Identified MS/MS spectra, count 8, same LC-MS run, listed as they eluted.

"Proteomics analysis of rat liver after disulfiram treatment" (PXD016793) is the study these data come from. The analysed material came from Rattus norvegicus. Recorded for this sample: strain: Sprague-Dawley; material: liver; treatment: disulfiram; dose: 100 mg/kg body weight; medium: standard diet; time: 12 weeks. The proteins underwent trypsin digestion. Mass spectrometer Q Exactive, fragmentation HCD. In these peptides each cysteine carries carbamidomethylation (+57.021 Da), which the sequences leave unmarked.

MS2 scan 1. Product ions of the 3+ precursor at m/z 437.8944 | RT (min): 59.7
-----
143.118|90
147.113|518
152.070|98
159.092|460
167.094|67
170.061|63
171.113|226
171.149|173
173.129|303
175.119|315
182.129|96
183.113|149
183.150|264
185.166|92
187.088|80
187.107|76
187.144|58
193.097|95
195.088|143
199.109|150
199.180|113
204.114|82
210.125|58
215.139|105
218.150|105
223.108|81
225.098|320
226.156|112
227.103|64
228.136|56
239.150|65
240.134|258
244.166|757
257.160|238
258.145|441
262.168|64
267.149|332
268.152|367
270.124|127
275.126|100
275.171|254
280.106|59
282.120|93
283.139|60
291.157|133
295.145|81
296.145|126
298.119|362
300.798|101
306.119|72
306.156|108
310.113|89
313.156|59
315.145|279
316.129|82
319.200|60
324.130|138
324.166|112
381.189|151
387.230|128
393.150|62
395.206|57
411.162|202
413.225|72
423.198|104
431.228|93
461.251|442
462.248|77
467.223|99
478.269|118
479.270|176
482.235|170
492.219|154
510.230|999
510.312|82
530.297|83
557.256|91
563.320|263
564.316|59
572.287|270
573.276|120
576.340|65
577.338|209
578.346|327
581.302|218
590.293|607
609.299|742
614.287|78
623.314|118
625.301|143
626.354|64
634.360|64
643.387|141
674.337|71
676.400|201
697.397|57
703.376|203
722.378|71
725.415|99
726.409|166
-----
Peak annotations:
ion	m/z
y_1	147.113
y_2	275.171
y_3	461.251
y_4	590.293
y_5	703.376
b_2	187.107
b_3	324.166
b_4	381.189
b_5	510.230
b_6	609.299
b_7	722.378
y_2-H2O	257.160
y_2-NH3	258.145
y_4-H2O	572.287
b_3-H2O	306.156
b_5-H2O	492.219
b_6-H2O++	296.145
a_5	482.235
a_6	581.302
internal-SHG	282.120
internal-HGE-H2O	306.119
internal-HGE	324.130
internal-SHGE	411.162
internal-HGEV	423.198
imm(W)	159.092
Top hit: VSHGEVLEWQK
Assignment confidence: firm, 99%
Calculated monoisotopic mass: 1310.6619 Da
Bonds covered: 9 of 10
Protein match: Arsenite-resistance protein 2 (Srrt, A0A8I6AM26)
Organism: Rattus norvegicus

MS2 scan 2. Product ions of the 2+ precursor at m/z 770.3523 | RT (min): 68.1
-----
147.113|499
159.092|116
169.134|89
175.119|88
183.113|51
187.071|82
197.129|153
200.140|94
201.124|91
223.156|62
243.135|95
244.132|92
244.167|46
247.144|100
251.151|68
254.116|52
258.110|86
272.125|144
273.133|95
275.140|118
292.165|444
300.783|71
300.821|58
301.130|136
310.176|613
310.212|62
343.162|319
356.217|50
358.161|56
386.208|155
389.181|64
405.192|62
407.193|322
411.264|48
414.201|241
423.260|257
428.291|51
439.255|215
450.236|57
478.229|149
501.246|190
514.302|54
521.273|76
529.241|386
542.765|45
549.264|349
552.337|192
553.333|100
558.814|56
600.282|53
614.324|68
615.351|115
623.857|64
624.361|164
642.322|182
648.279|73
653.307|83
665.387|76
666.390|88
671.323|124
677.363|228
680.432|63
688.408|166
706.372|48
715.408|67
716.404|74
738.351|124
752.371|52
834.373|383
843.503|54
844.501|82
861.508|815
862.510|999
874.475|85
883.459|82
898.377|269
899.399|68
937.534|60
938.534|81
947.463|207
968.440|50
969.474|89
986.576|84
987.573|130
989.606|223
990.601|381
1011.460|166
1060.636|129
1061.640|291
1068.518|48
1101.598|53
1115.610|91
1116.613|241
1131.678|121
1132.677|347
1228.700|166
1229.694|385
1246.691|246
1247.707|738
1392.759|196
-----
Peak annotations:
ion	m/z
y_1	175.119
y_7	898.377
y_8	1011.460
b_4	529.241
b_5	642.322
y_3-CH4SO	405.192
y_5-CH4SO	648.279
y_7-CH4SO	834.373
y_8-CH4SO	947.463
a_2	201.124
a_4	501.246
parent-CH4SO++	738.351
Top hit: LDYHISVQDM(ox)M(ox)R
Assignment confidence: good, 90%
Calculated monoisotopic mass: 1538.6857 Da
Bonds covered: 3 of 11
Protein match: ATP synthase peripheral stalk subunit b, mitochondrial (Atp5pb, P19511)
Organism: Rattus norvegicus
Likely co-fragmented peptide: YKDAAKPVIELYK [z=2] - y_1 147.113, b_2 292.165, y_2 310.176, b_3 407.193, y_3 423.260, b_4 478.229, b_5 549.264, y_5 665.387, b_6 677.363, y_7 861.508, y_8 989.606, y_9 1060.636, b_10 1115.610, y_10 1131.678, b_11 1228.700

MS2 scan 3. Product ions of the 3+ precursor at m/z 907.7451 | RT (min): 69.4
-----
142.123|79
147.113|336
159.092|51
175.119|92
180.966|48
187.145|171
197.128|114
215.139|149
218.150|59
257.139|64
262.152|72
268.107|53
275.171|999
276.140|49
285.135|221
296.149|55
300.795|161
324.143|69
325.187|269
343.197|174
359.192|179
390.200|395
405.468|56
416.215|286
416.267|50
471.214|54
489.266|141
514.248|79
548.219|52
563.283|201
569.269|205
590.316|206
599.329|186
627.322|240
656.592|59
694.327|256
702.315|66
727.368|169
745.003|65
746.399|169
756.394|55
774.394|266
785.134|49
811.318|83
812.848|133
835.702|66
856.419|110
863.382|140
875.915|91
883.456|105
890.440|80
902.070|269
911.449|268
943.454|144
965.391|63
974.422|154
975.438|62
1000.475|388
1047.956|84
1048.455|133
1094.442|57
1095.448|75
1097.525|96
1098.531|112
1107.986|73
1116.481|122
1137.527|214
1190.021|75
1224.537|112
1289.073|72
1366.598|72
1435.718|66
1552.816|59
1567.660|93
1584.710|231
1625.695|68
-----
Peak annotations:
ion	m/z
y_1	147.113
y_2	218.150
y_3	275.171
y_4	390.200
y_5	489.266
y_6	590.316
y_7	727.368
y_8	856.419
y_9	943.454
y_10	1000.475
y_11	1137.527
y_11++	569.269
y_13	1366.598
y_15	1567.660
y_16++	812.848
y_18++	974.422
y_19++	1047.956
y_20++	1116.481
y_21++	1190.021
b_2	215.139
b_3	343.197
b_5	627.322
b_6	774.394
b_7	911.449
b_8	1097.525
b_13	1584.710
b_2-H2O	197.128
b_3-H2O	325.187
b_6-H2O	756.394
b_19-H2O++	1107.986
a_2	187.145
a_5	599.329
a_6	746.399
a_7	883.456
parent-NH3+++	902.070
internal-FH-CO	257.139
internal-FH	285.135
internal-HW-CO	296.149
internal-HW	324.143
internal-FHW	471.214
imm(W)	159.092
y_19++ iso1	1048.455
b_8 iso1	1098.531
Top hit: LTQFHFHWGNSNDHGSEHTVDGAK
Assignment confidence: firm, 99%
Calculated monoisotopic mass: 2720.2116 Da
Bonds covered: 20 of 23
Protein match: Carbonic anhydrase 1 (Ca1, B0BNN3)
Organism: Rattus norvegicus

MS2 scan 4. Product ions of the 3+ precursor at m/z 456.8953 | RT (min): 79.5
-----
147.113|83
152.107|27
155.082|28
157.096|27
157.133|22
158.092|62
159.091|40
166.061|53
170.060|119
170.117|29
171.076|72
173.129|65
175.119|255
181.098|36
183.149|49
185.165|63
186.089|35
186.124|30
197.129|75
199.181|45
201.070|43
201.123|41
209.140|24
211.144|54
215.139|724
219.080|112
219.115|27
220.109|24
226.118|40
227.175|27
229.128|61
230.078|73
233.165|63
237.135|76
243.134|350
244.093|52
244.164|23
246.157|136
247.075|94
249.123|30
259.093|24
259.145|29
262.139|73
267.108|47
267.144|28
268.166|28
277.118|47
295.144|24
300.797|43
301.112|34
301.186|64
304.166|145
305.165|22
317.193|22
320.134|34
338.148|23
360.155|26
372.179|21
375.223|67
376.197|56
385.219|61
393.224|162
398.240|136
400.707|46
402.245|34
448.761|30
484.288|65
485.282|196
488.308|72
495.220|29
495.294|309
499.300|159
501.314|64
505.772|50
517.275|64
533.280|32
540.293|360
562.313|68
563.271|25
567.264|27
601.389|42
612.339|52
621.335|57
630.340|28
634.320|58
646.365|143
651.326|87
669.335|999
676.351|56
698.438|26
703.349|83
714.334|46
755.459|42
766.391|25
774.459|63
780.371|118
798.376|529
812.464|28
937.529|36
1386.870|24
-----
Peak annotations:
ion	m/z
y_1	175.119
y_3	402.245
y_4	499.300
y_5	646.365
y_6	774.459
y_7	937.529
b_2	247.075
y_1-NH3	158.092
y_3-NH3	385.219
a_2	219.080
Top hit: MDNAYKFPNLR
Assignment confidence: good, 90%
Calculated monoisotopic mass: 1367.6656 Da
Bonds covered: 7 of 10
Protein match: Aldehyde oxidase 1 (Aox1, Q9Z0U5)
Organism: Rattus norvegicus

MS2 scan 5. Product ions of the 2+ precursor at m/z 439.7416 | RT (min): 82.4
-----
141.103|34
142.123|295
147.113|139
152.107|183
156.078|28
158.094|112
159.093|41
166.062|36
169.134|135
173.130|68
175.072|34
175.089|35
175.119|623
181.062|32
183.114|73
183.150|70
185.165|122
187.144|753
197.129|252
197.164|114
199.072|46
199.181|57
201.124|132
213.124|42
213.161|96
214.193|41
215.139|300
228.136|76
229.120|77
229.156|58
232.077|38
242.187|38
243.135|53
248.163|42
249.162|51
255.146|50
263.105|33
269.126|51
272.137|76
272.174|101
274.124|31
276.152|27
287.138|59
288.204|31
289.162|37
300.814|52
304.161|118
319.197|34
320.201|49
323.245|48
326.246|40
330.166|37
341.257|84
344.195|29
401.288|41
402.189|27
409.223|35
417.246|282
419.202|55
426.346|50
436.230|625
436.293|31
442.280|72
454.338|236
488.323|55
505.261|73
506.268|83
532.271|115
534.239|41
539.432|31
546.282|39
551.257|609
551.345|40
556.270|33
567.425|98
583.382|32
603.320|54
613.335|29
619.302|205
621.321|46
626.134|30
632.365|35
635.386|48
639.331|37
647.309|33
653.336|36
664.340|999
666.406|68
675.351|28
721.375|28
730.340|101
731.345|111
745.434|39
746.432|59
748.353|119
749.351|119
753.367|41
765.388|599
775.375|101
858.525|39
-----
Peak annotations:
ion	m/z
y_1	175.119
y_2	289.162
y_3	436.230
y_4	551.257
y_5	664.340
y_6	765.388
b_2	215.139
y_1-NH3	158.094
y_2-NH3	272.137
y_3-NH3	419.202
y_5-NH3	647.309
b_2-H2O	197.129
a_2	187.144
internal-LD-CO	201.124
internal-LD	229.120
internal-DF	263.105
internal-TLD	330.166
Top hit: LTLDFNR
Assignment confidence: firm, 99%
Calculated monoisotopic mass: 877.4658 Da
Bonds covered: 6 of 6
Protein match: Carboxypeptidase N subunit 2 (Cpn2, A6JRV3)
Organism: Rattus norvegicus

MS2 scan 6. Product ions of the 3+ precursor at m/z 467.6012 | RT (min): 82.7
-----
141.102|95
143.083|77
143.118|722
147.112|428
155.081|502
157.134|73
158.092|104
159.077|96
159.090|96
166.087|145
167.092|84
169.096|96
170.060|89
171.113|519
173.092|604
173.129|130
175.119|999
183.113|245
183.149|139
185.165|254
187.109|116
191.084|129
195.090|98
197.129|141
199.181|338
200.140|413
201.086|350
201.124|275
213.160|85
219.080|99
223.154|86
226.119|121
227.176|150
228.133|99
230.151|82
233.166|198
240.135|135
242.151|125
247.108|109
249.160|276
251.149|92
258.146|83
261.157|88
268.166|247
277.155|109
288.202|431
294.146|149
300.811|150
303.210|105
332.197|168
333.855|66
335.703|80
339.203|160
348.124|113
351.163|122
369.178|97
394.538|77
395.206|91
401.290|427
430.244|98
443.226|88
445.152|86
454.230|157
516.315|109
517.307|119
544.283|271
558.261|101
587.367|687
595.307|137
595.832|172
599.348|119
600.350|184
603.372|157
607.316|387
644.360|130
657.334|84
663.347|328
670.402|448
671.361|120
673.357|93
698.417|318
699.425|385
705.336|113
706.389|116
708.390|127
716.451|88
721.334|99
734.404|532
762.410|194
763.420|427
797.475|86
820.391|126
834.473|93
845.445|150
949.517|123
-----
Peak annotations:
ion	m/z
y_1	147.112
y_3	332.197
y_5	607.316
y_6	706.389
y_7	834.473
y_8	949.517
y_11++	595.832
y_12++	644.360
b_3	268.166
y_2-NH3	258.146
y_4-NH3	443.226
b_7-H2O++	339.203
a_2	183.149
Top hit: IPGLADKVFQGQK
Assignment confidence: good, 90%
Calculated monoisotopic mass: 1399.7823 Da
Bonds covered: 9 of 12
Likely co-fragmented peptide: AEM(ox)WLIR [z=2] - y_1 175.119, b_2 201.086, y_2 288.202, b_3 348.124, y_3 401.290, y_4 587.367, y_5 734.404

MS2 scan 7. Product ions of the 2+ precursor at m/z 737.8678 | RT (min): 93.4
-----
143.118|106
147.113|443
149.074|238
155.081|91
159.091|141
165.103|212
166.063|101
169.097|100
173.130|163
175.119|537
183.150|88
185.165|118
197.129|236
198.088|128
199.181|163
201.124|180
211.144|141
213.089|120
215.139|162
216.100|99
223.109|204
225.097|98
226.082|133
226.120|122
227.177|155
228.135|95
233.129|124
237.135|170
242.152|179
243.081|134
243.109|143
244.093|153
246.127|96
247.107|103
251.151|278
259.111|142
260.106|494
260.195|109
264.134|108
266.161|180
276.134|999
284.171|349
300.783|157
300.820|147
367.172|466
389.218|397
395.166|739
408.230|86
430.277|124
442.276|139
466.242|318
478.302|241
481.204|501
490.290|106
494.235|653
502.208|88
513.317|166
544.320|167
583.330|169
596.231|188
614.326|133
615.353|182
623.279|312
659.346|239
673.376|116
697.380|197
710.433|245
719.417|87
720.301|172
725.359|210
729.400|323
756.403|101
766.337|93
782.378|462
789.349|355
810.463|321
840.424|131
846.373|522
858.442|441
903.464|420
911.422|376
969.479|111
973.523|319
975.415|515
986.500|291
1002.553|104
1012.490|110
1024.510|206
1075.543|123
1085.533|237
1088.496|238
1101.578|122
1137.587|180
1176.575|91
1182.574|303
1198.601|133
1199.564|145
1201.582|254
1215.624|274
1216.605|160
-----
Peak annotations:
ion	m/z
y_1	147.113
y_2	284.171
y_4	583.330
y_5	697.380
y_6	810.463
y_7	973.523
y_8	1101.578
y_9	1215.624
b_2	260.106
b_4	502.208
y_2-H2O	266.161
y_9-NH3	1198.601
b_2-NH3	243.081
imm(W)	159.091
Top hit: MQNQYLNWLHK
Assignment confidence: good, 90%
Calculated monoisotopic mass: 1473.7187 Da
Bonds covered: 8 of 10
Protein match: Arylacetamide deacetylase (Aadac, Q9QZH8)
Organism: Rattus norvegicus

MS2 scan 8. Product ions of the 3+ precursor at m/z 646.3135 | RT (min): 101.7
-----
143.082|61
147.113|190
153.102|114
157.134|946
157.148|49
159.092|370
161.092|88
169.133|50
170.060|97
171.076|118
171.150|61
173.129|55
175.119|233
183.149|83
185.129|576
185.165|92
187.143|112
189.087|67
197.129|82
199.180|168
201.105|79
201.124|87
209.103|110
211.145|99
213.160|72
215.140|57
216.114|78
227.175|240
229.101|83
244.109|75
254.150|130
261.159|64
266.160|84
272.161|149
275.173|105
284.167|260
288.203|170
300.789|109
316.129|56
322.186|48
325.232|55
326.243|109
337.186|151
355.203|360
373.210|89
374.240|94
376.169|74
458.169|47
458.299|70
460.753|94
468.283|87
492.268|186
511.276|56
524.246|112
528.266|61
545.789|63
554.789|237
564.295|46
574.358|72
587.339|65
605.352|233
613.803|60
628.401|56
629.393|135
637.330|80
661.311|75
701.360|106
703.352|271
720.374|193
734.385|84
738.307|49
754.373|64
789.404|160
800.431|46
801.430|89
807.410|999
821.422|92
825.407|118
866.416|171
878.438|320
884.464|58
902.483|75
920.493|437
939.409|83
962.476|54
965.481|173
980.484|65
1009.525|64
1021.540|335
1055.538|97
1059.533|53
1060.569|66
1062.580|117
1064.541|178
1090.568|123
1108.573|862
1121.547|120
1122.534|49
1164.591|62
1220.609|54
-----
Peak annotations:
ion	m/z
y_1	147.113
y_3	275.173
y_4	374.240
y_6	574.358
y_7	734.385
y_8	821.422
y_9	878.438
y_11	1121.547
y_12	1220.609
b_2	143.082
y_2-NH3	201.124
y_10-NH3++	524.246
imm(W)	159.092
Top hit: AAVDCTVVGWGSCTVVGAK
Assignment confidence: good, 90%
Calculated monoisotopic mass: 1935.9183 Da
Bonds covered: 10 of 18
Protein match: All-trans-retinol dehydrogenase [NAD(+)] ADH4 (Adh4, Q64563)
Organism: Rattus norvegicus